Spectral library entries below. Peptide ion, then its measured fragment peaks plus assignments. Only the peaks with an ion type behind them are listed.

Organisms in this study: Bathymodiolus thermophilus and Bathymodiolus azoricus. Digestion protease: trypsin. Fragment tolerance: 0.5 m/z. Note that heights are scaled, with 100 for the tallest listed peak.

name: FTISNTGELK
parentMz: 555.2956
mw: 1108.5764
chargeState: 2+
peak_list:
  221.1: 14  # a2
  231.2: 7  # b2-H2O
  249.2: 23  # b2
  260.3: 4  # y2
  344.3: 20  # b3-H2O
  431.4: 22  # y8²⁺ or b4-H2O
  446.4: 5  # y4
  447.4: 1  # y4 M+1
  449.4: 4  # b4
  481.8: 5  # y9²⁺
  546.5: 100  # parent-H2O²⁺
  547.3: 10  # y5
  548.4: 1  # y5 M+1
  661.4: 18  # y6
  662.4: 5  # y6 M+1
  731.5: 2  # y7-NH3
  748.5: 61  # y7
  749.4: 15  # y7 M+1
  832.4: 2  # b8-H2O
  844.5: 3  # y8-NH3
  850.5: 3  # b8
  861.5: 83  # y8
  862.5: 33  # y8 M+1
  962.5: 5  # y9
  963.5: 3  # b9
  964.6: 1  # b9 M+1
Confidence: very high

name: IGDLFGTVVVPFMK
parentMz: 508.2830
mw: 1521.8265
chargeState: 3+
peak_list:
  261.9: 12  # y4²⁺
  311.4: 17  # y5²⁺
  343.8: 5  # b7-H2O²⁺
  352.8: 6  # b7²⁺
  360.8: 12  # y6²⁺
  393.4: 76  # b8-H2O²⁺
  399.3: 6  # b4
  402.3: 16  # b8²⁺
  410.5: 22  # y7²⁺
  451.9: 53  # b9²⁺
  460.9: 4  # y8²⁺
  489.4: 6  # y9²⁺
  492.3: 18  # b10-H2O²⁺
  522.3: 67  # y4
  523.3: 14  # y4 M+1
  546.4: 3  # b5
  621.4: 55  # y5
  622.4: 17  # y5 M+1
  668.1: 26  # y12-H2O²⁺
  686.4: 25  # b7-H2O
  687.4: 10  # b7-H2O M+1
  696.6: 37  # y13-H2O²⁺
  704.5: 27  # b7
  720.5: 100  # y6
  721.6: 28  # y6 M+1
  785.5: 10  # b8-H2O
  786.5: 3  # b8-H2O M+1
  803.5: 31  # b8
  804.5: 4  # b8 M+1
  819.6: 4  # y7
  884.5: 7  # b9-H2O
  902.6: 21  # b9
  903.5: 11  # b9 M+1
Confidence: very high